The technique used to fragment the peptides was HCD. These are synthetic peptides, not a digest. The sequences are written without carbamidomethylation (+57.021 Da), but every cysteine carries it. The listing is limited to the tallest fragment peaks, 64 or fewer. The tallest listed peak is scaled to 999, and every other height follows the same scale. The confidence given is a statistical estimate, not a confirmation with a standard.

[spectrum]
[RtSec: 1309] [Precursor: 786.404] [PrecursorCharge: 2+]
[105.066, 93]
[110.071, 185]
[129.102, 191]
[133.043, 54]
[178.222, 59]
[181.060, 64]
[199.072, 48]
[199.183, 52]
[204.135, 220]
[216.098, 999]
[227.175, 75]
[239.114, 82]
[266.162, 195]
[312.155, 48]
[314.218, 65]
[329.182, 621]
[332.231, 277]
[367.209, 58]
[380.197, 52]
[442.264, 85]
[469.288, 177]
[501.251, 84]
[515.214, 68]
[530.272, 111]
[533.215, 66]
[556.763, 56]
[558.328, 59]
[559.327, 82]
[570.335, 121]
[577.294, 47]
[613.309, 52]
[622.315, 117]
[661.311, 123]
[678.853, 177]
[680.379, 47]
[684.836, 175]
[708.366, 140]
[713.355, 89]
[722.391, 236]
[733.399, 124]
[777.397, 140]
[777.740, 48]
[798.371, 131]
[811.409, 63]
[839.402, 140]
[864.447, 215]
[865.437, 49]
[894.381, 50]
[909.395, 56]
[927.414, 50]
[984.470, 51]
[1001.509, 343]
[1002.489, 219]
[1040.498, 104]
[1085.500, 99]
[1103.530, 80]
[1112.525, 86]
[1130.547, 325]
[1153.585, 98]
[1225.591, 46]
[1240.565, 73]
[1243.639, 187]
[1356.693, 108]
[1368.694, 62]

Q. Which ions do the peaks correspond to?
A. 204.135 [y(2)+], 332.231 [y(3)+], 469.288 [y(4)+], 570.335 [y(5)+], 733.399 [y(6)+], 367.209 [y(6)++], 864.447 [y(7)+], 1001.509 [y(8)+], 501.251 [y(8)++], 1130.547 [y(9)+], 1243.639 [y(10)+], 622.315 [y(10)++], 1356.693 [y(11)+], 678.853 [y(11)++], 216.098 [b(2)+], 329.182 [b(3)+], 442.264 [b(4)+], 708.366 [b(6)+], 839.402 [b(7)+], 1002.489 [b(8)+], 1103.530 [b(9)+], 1240.565 [b(10)+], 1368.694 [b(11)+], 684.836 [b(11)++], 713.355 [b(12)++], 129.102 [y(1)-H2O+], 314.218 [y(3)-H2O+], 1112.525 [y(9)-H2O+], 556.763 [y(9)-H2O++], 1225.591 [y(10)-H2O+], 613.309 [y(10)-H2O++], 199.072 [b(2)-NH3+], 312.155 [b(3)-NH3+], 984.470 [b(8)-H2O+], 1085.500 [b(9)-H2O+], 811.409 [a(7)+], 777.397 [p-H2O++], 199.183 [LL-CO internal], 227.175 [LL internal], 239.114 [TH internal], 266.162 [HK internal], 530.272 [YTHK internal], 533.215 [HMYT internal], 110.071 [H immonium]

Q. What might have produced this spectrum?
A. SQLLEHMYTHKGK
Confidence in the match: 0.99

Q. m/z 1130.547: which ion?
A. Identity of m/z 1130.547: y(9)+ - the last 9 residues (EHMYTHKGK), charge 1+.